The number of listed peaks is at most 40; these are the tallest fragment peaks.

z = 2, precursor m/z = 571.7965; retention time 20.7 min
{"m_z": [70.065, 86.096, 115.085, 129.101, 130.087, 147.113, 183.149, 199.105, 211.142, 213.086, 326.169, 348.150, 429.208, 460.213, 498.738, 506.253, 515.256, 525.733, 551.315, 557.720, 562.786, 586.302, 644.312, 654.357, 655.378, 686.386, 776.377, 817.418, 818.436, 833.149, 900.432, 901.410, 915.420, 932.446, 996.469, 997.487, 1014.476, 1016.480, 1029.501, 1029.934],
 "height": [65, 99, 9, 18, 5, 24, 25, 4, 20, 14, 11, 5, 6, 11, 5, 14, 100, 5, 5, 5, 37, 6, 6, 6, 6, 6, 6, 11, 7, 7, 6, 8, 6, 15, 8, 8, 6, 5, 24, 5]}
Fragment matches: no assignments
What it could be: not identified

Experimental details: The proteins had been digested by trypsin. Fragmentation by CID.